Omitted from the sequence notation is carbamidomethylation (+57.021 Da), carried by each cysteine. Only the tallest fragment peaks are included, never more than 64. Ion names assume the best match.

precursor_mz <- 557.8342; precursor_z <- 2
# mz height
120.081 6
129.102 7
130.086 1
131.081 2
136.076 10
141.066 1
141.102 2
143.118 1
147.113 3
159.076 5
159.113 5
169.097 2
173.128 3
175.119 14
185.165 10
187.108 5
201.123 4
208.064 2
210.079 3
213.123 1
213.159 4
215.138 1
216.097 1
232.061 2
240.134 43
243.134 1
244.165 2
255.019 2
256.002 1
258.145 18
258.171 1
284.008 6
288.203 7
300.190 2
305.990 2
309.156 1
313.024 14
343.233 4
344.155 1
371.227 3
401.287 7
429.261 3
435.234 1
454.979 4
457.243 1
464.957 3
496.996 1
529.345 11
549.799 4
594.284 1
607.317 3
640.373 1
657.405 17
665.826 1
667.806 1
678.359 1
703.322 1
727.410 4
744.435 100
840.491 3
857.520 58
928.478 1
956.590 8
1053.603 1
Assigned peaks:
a2: 131.08
b2-H2O: 141.07
b2: 159.08
internal-SV-CO: 159.11
internal-SV-H2O: 169.10
internal-IS-CO: 173.13
y1: 175.12
internal-VI-CO: 185.17
internal-SV: 187.11
internal-IS: 201.12
internal-VI: 213.16
internal-SQ: 216.10
b3-H2O: 240.13
b3: 258.15
y2: 288.20
internal-SVI: 300.19
a4: 343.23
internal-SQQ: 344.16
b4: 371.23
y3: 401.29
y7^2: 429.26
internal-ISQQ: 457.24
y4: 529.35
y5-NH3: 640.37
y5: 657.41
y6-NH3: 727.41
y6: 744.44
y7-NH3: 840.49
y7: 857.52
y8: 956.59
Candidate sequences:
- ASVISQQIIR | 0.99
PTMs: none | Mass error: +2.9 ppm | Source protein: Vasculin (GPBP1, Q86WP2) | Location: 359-368 | Organism: Homo sapiens | Measured neutral mass: 1113.654 Da

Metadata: This one is from Homo sapiens. Precursor fragmentation: HCD.